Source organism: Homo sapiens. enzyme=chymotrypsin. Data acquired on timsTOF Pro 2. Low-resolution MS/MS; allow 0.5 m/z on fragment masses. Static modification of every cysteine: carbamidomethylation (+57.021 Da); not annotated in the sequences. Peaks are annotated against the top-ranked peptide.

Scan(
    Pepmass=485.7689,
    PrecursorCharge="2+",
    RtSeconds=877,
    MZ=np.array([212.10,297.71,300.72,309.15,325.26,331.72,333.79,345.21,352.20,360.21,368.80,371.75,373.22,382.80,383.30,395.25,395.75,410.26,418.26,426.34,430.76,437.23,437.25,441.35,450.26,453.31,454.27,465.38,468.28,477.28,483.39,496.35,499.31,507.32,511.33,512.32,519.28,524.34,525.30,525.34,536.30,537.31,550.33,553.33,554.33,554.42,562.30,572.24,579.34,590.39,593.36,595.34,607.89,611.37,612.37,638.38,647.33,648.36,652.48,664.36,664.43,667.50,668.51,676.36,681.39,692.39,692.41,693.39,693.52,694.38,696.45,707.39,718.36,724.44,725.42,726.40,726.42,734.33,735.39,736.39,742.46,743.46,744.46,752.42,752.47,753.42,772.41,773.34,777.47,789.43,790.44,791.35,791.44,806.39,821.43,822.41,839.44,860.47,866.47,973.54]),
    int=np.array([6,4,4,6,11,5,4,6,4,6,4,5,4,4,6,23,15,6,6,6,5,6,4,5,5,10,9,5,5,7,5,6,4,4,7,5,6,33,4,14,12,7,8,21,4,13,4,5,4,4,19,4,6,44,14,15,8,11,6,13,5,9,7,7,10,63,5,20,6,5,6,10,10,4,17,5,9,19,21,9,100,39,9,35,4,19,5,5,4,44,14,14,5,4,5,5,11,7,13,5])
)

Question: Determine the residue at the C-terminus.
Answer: The residue is leucine or isoleucine (L/I).

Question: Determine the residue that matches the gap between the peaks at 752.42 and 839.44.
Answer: The residue mass of serine (S) is 87.03, which matches the gap of 87.02.

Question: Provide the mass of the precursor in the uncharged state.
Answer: 969.523 Da; that is (m/z − 1.00728) times 2.

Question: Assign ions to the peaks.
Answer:
- b2-NH3, 212.10
- b3-NH3, 309.15
- y4, 418.26
- b4-NH3, 437.23
- y5-H2O, 499.31
- b5-NH3, 536.30
- b5, 553.33
- b5 13C, 554.33
- b6-NH3, 664.36
- b6, 681.39
- y7-NH3, 725.42
- y7-NH3 13C, 726.40
- b7-H2O, 734.33
- b7-NH3, 735.39
- b7-NH3 13C, 736.39
- y7, 742.46
- y7 13C, 743.46
- b7, 752.42
- b8-H2O, 821.43
- b8-NH3, 822.41
- b8, 839.44

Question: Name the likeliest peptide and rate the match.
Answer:
* NNPKVQASL	99%